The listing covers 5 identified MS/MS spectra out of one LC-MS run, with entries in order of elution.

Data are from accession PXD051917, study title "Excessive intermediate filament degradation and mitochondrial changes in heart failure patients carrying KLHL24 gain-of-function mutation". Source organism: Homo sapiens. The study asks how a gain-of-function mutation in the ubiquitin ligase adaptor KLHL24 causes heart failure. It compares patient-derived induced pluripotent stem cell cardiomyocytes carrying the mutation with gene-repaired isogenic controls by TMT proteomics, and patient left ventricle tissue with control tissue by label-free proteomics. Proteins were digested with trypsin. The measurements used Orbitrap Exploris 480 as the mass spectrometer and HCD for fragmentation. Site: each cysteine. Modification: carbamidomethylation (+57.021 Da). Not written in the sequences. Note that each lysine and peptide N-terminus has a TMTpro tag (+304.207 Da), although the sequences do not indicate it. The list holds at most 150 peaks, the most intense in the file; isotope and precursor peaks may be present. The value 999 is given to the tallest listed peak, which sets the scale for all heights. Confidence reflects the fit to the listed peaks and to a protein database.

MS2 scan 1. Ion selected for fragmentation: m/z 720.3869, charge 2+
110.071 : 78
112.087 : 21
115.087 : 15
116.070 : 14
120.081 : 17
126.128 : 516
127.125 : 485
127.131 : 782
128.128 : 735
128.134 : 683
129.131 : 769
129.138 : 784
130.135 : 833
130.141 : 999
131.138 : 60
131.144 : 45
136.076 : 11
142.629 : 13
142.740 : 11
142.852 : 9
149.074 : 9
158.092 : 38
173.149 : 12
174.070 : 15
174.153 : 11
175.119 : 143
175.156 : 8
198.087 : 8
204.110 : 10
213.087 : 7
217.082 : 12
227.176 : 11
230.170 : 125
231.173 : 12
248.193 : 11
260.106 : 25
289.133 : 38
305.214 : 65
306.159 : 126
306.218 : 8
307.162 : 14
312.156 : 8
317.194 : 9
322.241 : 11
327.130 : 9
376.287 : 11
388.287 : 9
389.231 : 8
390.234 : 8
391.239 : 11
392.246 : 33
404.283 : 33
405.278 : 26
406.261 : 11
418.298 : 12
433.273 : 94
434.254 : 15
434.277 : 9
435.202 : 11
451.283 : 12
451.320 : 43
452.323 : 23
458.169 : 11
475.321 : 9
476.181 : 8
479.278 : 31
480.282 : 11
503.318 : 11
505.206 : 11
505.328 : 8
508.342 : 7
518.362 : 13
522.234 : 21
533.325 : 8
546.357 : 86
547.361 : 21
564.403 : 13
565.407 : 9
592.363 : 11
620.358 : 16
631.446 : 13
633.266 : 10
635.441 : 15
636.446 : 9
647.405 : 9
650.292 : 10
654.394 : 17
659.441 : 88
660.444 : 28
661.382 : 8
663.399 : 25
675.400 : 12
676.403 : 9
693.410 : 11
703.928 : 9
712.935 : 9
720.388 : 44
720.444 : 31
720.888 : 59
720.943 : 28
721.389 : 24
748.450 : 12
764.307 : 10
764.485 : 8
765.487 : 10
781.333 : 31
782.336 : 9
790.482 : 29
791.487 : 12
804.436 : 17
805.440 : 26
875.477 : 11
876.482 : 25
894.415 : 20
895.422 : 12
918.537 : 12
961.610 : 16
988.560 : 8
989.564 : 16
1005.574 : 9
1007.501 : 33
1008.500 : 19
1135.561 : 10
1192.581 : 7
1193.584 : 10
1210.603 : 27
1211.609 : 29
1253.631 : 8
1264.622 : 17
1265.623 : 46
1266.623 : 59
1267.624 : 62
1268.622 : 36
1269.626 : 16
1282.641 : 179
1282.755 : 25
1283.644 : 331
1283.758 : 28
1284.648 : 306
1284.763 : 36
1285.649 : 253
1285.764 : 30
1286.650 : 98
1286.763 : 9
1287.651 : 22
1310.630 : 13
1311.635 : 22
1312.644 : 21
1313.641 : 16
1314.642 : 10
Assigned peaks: 175.119 y1 +R, 306.159 y2 +M, 435.202 y3 +E, 522.234 y4 +S, 650.292 y5 +Q, 781.333 y6 +M, 894.415 y7 +I, 1007.501 y8 +L, 433.273 b1 +Q, 546.357 b2 +L, 659.441 b3 +I, 790.482 b4 +M, 918.537 b5 +Q, 1005.574 b6 +S, 158.092 y1-NH3, 289.133 y2-NH3, 505.206 y4-NH3, 633.266 y5-NH3, 764.307 y6-NH3, 405.278 a1, 518.362 a2, 631.446 a3, 720.388 precursor++, 476.181 MQSE internal, 112.087 immonium R-NH3, 305.214 whole tag, 126.128 tag reporter, 127.125 tag reporter, 127.131 tag reporter, 128.128 tag reporter, 128.134 tag reporter, 129.131 tag reporter, 129.138 tag reporter, 130.135 tag reporter, 130.141 tag reporter, 131.138 tag reporter, 131.144 tag reporter, 306.218 whole tag isotope, 307.162 y2 isotope, 434.277 b1 isotope, 547.361 b2 isotope, 660.444 b3 isotope, 720.888 precursor++ isotope, 721.389 precursor++ 2nd isotope, 782.336 y6 isotope, 791.487 b4 isotope, 895.422 y7 isotope, 1008.500 y8 isotope
Match: QLIMQSEMR
Confidence: 99%
Calculated mass: 1438.7597 Da; Matched intensity: 73%; Cleavages seen: 8 of 8; Neutral mass: 1438.759 Da
Probably mixed in: SSPVEALK, 2+, precursor 719.94. Ions: 451.320 y1, 479.278 b2, 564.403 y2, 635.441 y3, 675.400 b4, 764.485 y4, 875.477 b6, 988.560 b7

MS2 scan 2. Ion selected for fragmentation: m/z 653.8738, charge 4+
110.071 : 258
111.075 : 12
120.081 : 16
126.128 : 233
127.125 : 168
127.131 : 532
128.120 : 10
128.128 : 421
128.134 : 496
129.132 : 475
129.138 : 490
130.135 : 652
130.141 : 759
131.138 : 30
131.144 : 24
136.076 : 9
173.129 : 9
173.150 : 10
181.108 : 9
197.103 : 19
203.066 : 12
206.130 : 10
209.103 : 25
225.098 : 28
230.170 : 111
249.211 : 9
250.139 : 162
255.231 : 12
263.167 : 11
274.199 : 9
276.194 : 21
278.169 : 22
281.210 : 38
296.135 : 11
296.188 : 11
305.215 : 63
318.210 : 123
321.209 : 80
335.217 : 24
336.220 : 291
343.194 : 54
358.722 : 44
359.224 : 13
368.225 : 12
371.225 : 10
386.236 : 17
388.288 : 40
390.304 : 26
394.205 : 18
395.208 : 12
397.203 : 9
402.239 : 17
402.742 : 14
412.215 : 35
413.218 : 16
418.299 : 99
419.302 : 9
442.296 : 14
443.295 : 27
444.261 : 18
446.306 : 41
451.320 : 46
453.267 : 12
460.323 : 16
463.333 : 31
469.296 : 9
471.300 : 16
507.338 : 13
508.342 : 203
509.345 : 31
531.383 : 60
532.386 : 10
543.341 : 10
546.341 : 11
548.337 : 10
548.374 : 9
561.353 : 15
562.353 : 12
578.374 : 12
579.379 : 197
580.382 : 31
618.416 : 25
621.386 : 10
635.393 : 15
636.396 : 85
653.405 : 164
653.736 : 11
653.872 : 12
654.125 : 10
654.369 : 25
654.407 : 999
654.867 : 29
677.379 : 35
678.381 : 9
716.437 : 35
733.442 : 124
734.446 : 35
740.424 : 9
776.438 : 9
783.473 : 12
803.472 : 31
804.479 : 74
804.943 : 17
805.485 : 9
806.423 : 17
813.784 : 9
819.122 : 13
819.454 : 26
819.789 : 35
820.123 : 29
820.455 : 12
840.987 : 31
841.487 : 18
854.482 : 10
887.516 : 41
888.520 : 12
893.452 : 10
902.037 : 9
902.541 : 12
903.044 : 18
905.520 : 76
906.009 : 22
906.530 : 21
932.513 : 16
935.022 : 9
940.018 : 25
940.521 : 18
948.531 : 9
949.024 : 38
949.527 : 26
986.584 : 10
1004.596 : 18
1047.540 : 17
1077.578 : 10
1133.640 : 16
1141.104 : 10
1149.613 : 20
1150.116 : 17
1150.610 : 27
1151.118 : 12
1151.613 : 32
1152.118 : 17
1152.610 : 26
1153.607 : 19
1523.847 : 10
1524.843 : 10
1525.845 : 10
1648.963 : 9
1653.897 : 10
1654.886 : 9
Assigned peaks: 451.320 y1 +K, 508.342 y2 +G, 579.379 y3 +A, 716.437 y4 +H, 358.722 y4++, 803.472 y5 +S, 402.239 y5++, 932.513 y6 +E, 1047.540 y7 +D, 740.424 y8++ +K, 804.943 y9++ +E, 854.482 y10++ +V, 418.299 b1 +L, 531.383 b2 +L, 618.416 b3 +S, 733.442 b4 +D, 804.479 b5 +A, 905.520 b6 +T, 1004.596 b7 +V, 1133.640 b8 +E, 783.473 b9++ +K, 840.987 b10++ +D, 949.024 b12++ +ES, 887.516 b6-H2O, 986.584 b7-H2O, 940.018 b12-H2O++, 390.304 a1, 653.872 precursor++++, 181.108 HA-CO internal, 197.103 SH-CO internal, 203.066 SD internal, 209.103 HA internal, 225.098 SH internal, 296.135 SHA internal, 548.337 KD internal, 562.353 EK internal, 677.379 EKD internal, 806.423 EKDE internal, 110.071 immonium H, 305.215 whole tag, 126.128 tag reporter, 127.125 tag reporter, 127.131 tag reporter, 128.128 tag reporter, 128.134 tag reporter, 129.132 tag reporter, 129.138 tag reporter, 130.135 tag reporter, 130.141 tag reporter, 131.138 tag reporter, 131.144 tag reporter, 111.075 immonium H isotope, 359.224 y4++ isotope, 402.742 y5++ isotope, 419.302 b1 isotope, 509.345 y2 isotope, 532.386 b2 isotope, 580.382 y3 isotope, 654.125 precursor++++ isotope, 678.381 EKD internal isotope, 734.446 b4 isotope, 805.485 b5 isotope, 841.487 b10++ isotope, 888.520 b6-H2O isotope, 906.530 b6 isotope, 940.521 b12-H2O++ isotope, 949.527 b12++ isotope
Match: LLSDATVEKDESHAGK
Confidence: 99%
Calculated mass: 2611.4639 Da; Matched intensity: 66%; Cleavages seen: 15 of 15; Neutral mass: 2611.466 Da

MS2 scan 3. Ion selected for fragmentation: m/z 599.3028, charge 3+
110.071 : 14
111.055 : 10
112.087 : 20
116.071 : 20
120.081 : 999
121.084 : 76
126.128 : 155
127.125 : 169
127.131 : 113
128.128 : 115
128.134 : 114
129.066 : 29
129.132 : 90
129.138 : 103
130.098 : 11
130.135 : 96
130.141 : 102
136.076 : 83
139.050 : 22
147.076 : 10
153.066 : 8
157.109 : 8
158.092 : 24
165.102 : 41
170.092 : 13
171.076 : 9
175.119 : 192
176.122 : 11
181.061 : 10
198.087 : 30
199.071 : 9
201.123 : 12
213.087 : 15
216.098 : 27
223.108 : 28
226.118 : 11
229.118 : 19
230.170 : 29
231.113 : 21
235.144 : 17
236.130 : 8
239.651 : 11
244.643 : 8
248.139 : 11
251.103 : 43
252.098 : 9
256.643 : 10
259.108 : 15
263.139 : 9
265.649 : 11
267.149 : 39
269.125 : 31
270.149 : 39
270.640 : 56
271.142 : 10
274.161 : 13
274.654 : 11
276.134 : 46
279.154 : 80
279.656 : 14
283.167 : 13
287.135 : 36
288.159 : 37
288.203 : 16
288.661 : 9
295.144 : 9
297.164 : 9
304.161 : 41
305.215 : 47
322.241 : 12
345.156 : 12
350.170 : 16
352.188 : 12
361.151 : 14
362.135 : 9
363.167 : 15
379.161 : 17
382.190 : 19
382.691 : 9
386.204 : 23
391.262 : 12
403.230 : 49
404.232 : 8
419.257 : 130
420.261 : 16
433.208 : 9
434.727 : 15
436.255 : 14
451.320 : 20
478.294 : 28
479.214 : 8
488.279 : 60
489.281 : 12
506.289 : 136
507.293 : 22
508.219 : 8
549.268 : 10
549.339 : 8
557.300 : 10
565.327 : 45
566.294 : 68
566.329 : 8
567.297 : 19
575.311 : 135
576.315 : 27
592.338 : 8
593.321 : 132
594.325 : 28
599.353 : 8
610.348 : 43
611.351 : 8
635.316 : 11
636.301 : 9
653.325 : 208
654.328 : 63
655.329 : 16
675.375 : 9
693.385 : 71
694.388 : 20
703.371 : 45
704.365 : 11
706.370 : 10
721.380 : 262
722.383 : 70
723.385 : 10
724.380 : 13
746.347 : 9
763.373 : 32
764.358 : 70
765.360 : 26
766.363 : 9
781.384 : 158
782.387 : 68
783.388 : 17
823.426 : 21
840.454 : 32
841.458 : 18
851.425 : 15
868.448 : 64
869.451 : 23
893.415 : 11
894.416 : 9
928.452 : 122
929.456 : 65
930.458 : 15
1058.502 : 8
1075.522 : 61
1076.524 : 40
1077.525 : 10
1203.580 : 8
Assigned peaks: 175.119 y1 +R, 304.161 y2 +E, 403.230 y3 +V, 566.294 y4 +Y, 653.325 y5 +S, 781.384 y6 +Q, 928.452 y7 +F, 1075.522 y8 +F, 1203.580 y9 +Q, 419.257 b1 +N, 506.289 b2 +S, 593.321 b3 +S, 721.380 b4 +Q, 868.448 b5 +F, 157.109 y1-H2O, 158.092 y1-NH3, 287.135 y2-NH3, 386.204 y3-NH3, 549.268 y4-NH3, 635.316 y5-H2O, 636.301 y5-NH3, 763.373 y6-H2O, 764.358 y6-NH3, 382.190 y6-H2O++, 1058.502 y8-NH3, 488.279 b2-H2O, 575.311 b3-H2O, 703.371 b4-H2O, 851.425 b5-NH3, 391.262 a1, 478.294 a2, 565.327 a3, 693.385 a4, 840.454 a5, 198.087 SQ-H2O internal, 201.123 VE-CO internal, 216.098 SQ internal, 223.108 SY-CO internal, 229.118 VE internal, 235.144 YV-CO internal, 248.139 QF-CO internal, 251.103 SY internal, 263.139 YV internal, 267.149 FF-CO internal, 276.134 QF internal, 295.144 FF internal, 345.156 SQF-H2O internal, 350.170 SYV internal, 361.151 QSY-H2O internal, 363.167 SQF internal, 379.161 QSY internal, 479.214 SYVE internal, 112.087 immonium R-NH3, 120.081 immonium F, 136.076 immonium Y, 305.215 whole tag, 126.128 tag reporter, 127.125 tag reporter, 127.131 tag reporter, 128.128 tag reporter, 128.134 tag reporter, 129.132 tag reporter, 129.138 tag reporter, 130.135 tag reporter, 130.141 tag reporter, 121.084 immonium F isotope, 176.122 y1 isotope, 382.691 y6-H2O++ isotope, 404.232 y3 isotope, 420.261 b1 isotope, 489.281 b2-H2O isotope, 507.293 b2 isotope, 566.329 a3 isotope, 567.297 y4 isotope, 576.315 b3-H2O isotope, 594.325 b3 isotope, 654.328 y5 isotope, 655.329 y5 2nd isotope, 694.388 a4 isotope, 722.383 b4 isotope, 723.385 b4 2nd isotope, 765.360 y6-NH3 isotope, 766.363 y6-NH3 2nd isotope, 782.387 y6 isotope, 783.388 y6 2nd isotope, 841.458 a5 isotope, 869.451 b5 isotope, 929.456 y7 isotope, 930.458 y7 2nd isotope, 1076.524 y8 isotope, 1077.525 y8 2nd isotope
Match: NSSQFFQSYVER
Confidence: 99%
Calculated mass: 1794.8862 Da; Matched intensity: 85%; Cleavages seen: 11 of 11; Neutral mass: 1794.887 Da

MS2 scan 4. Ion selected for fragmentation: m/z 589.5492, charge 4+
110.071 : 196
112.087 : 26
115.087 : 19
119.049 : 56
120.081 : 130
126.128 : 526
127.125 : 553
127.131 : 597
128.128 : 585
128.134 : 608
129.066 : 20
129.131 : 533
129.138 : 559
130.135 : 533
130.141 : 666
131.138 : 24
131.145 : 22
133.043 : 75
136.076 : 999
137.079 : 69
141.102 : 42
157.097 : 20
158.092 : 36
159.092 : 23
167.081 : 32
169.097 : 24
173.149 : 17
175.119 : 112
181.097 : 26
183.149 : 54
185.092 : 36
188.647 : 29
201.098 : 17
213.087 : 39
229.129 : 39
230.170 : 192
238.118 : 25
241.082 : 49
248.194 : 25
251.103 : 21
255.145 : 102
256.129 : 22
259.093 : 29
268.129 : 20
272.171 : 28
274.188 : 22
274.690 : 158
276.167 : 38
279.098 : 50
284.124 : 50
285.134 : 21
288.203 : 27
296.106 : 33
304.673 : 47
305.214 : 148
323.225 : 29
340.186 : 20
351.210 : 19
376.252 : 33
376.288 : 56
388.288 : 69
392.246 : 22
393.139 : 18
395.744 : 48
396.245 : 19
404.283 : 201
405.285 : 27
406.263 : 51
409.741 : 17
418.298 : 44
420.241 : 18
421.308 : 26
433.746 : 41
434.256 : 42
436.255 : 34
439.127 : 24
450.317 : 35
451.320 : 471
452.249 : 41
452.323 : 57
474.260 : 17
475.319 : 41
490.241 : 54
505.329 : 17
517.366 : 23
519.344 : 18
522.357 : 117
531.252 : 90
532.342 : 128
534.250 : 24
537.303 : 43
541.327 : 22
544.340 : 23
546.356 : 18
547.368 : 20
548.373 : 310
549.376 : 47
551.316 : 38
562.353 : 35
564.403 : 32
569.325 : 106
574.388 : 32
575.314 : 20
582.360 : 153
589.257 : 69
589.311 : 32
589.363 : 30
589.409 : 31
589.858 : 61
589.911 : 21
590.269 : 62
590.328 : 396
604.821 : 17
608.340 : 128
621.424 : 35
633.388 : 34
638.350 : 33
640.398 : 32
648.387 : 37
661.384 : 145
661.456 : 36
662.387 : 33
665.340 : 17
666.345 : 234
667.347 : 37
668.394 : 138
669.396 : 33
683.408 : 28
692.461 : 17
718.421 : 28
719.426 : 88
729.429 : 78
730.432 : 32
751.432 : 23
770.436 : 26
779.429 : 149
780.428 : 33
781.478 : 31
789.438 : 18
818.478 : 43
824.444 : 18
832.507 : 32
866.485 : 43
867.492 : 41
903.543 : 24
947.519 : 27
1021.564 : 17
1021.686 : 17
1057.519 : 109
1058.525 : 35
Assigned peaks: 451.320 y1 +K, 582.360 y2 +M, 729.429 y3 +F, 866.485 y4 +H, 433.746 y4++, 604.821 y7++ +DNI, 404.283 b1 +V, 532.342 b2 +Q, 661.384 b3 +E, 824.444 b4 +Y, 376.288 a1, 633.388 a3, 393.139 YDN internal, 439.127 CYD internal, 110.071 immonium H, 120.081 immonium F, 133.043 immonium C(cam), 136.076 immonium Y, 305.214 whole tag, 126.128 tag reporter, 127.125 tag reporter, 127.131 tag reporter, 128.128 tag reporter, 128.134 tag reporter, 129.131 tag reporter, 129.138 tag reporter, 130.135 tag reporter, 130.141 tag reporter, 131.138 tag reporter, 131.145 tag reporter, 137.079 immonium Y isotope, 405.285 b1 isotope, 452.323 y1 isotope, 662.387 b3 isotope, 730.432 y3 isotope, 867.492 y4 isotope
Match: VQEYCYDNIHFMK
Confidence: 99%
Calculated mass: 2354.1685 Da; Matched intensity: 60%; Cleavages seen: 9 of 12; Neutral mass: 2354.168 Da

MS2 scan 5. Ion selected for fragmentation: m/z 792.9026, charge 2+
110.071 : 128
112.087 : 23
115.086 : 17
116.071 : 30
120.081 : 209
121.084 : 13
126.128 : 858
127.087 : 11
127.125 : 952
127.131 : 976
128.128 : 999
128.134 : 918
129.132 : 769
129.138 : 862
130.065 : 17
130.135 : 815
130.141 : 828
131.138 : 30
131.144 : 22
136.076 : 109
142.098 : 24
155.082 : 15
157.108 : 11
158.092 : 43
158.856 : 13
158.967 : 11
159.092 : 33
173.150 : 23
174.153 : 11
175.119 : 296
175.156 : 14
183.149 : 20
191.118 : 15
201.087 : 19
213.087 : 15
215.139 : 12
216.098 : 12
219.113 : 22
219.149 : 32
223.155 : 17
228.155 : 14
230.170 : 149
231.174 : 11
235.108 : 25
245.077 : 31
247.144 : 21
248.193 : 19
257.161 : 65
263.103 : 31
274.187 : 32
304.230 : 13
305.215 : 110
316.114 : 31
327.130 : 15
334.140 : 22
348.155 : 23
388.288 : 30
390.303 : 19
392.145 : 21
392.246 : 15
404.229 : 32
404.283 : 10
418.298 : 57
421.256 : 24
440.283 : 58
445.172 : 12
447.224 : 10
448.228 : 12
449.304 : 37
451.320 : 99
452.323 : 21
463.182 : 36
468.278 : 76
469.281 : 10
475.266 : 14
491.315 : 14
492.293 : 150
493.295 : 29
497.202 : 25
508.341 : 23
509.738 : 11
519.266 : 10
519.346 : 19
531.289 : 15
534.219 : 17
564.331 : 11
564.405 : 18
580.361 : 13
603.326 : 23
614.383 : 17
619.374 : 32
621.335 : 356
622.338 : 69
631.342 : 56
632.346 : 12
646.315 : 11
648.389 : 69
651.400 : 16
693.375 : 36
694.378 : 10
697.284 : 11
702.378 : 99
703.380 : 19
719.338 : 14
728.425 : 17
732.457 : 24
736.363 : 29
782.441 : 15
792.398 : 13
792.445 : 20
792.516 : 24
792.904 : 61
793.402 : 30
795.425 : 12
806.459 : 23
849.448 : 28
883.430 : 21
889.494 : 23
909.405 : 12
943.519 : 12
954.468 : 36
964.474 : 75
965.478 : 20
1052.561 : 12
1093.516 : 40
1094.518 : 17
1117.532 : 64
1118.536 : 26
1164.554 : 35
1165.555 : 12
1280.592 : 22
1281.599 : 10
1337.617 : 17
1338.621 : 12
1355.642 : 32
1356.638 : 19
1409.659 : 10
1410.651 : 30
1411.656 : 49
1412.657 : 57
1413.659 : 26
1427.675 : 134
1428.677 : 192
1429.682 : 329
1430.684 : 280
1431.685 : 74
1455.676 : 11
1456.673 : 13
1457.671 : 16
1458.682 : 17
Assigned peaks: 175.119 y1 +R, 274.187 y2 +V, 421.256 y3 +F, 492.293 y4 +A, 621.335 y5 +E, 736.363 y6 +D, 883.430 y7 +F, 954.468 y8 +A, 1117.532 y9 +Y, 468.278 b1 +Y, 631.342 b2 +Y, 702.378 b3 +A, 849.448 b4 +F, 964.474 b5 +D, 1093.516 b6 +E, 1164.554 b7 +A, 157.108 y1-H2O, 158.092 y1-NH3, 257.161 y2-NH3, 404.229 y3-NH3, 475.266 y4-NH3, 603.326 y5-H2O, 719.338 y6-NH3, 440.283 a1, 792.904 precursor++, 191.118 AF-CO internal, 201.087 EA internal, 219.113 AF internal, 219.149 FV-CO internal, 235.108 YA internal, 245.077 DE internal, 247.144 FV internal, 263.103 FD internal, 316.114 DEA internal, 334.140 AFD internal, 348.155 EAF internal, 392.145 FDE internal, 447.224 EAFV internal, 463.182 AFDE internal, 497.202 YAFD internal, 112.087 immonium R-NH3, 120.081 immonium F, 136.076 immonium Y, 305.215 whole tag, 126.128 tag reporter, 127.125 tag reporter, 127.131 tag reporter, 128.128 tag reporter, 128.134 tag reporter, 129.132 tag reporter, 129.138 tag reporter, 130.135 tag reporter, 130.141 tag reporter, 131.138 tag reporter, 131.144 tag reporter, 121.084 immonium F isotope, 469.281 b1 isotope, 493.295 y4 isotope, 622.338 y5 isotope, 632.346 b2 isotope, 703.380 b3 isotope, 793.402 precursor++ isotope, 965.478 b5 isotope, 1094.518 b6 isotope, 1118.536 y9 isotope, 1165.555 b7 isotope
Match: YYAFDEAFVR
Confidence: 99%
Calculated mass: 1583.7945 Da; Matched intensity: 79%; Cleavages seen: 9 of 9; Neutral mass: 1583.791 Da